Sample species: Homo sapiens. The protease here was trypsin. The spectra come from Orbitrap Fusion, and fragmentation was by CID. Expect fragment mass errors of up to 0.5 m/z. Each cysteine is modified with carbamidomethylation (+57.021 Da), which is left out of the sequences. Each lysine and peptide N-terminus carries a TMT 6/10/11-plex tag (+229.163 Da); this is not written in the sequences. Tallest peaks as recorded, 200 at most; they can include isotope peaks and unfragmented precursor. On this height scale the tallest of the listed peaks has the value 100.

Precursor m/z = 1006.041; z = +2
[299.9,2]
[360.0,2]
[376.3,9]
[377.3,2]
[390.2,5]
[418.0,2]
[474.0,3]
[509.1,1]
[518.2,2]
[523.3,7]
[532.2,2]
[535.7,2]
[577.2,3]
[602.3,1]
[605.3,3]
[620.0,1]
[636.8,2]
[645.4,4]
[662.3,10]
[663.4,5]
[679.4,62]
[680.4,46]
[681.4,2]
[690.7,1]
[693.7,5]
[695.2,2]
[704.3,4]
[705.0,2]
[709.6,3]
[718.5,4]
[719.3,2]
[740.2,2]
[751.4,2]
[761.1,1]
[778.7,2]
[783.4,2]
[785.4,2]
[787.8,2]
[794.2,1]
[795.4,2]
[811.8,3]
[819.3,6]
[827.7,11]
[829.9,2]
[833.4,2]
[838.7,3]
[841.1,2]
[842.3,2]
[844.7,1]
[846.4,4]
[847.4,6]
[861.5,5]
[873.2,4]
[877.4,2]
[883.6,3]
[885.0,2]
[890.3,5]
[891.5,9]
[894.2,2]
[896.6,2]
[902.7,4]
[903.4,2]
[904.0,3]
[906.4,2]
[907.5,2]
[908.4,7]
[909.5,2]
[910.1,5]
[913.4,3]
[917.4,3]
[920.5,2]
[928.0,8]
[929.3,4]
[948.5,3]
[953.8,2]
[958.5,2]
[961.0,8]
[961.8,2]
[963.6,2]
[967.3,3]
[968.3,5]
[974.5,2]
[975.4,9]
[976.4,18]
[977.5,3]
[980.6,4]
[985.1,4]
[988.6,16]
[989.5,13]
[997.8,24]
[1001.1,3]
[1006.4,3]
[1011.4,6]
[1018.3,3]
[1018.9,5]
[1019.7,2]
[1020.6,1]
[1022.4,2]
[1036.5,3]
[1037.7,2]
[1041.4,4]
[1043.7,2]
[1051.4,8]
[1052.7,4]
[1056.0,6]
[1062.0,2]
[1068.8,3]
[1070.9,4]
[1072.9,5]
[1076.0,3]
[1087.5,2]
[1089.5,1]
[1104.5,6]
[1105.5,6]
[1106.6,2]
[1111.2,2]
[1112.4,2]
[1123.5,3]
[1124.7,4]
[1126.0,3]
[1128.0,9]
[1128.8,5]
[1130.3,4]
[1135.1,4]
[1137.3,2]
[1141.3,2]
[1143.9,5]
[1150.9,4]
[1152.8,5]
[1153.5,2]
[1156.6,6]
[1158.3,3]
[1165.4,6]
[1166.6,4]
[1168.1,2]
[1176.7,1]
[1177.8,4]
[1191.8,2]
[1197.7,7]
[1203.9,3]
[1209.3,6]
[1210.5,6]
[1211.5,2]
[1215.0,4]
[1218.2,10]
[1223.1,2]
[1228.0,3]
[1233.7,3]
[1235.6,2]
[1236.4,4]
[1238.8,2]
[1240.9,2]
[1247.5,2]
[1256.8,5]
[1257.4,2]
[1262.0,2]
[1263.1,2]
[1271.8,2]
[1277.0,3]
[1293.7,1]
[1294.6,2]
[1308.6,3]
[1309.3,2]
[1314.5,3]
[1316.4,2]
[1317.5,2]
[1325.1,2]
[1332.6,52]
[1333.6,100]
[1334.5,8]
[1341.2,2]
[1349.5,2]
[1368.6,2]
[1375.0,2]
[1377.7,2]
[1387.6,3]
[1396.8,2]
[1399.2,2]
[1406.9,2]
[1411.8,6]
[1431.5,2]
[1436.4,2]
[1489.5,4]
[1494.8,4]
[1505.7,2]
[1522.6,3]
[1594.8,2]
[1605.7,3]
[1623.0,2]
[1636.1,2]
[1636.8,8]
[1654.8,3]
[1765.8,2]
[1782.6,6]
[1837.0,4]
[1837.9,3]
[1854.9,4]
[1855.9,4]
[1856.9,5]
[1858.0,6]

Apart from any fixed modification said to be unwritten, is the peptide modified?
The answer is no.

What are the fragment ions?
y1 +K (376.3), y3 +FR (679.4), y5 +LD (907.5), y6 +E (1036.5), b1 +C (390.2), b3 +QS (605.3), b5 +LQ (846.4), b6 +E (975.4), b7 +E (1104.5), b9 +LD (1332.6), y3-NH3 (662.3), b9-H2O (1314.5), a3 (577.2), precursor-NH3++ (997.8), y1 isotope (377.3), y3-NH3 isotope (663.4)

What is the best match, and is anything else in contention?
{"CQSLQEELDFRK": "very high, 99%"}

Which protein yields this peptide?
Lamin-B2 (LMNB2, Q03252), residues 212 to 223.

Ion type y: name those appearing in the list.
y1, y3, y5 and y6.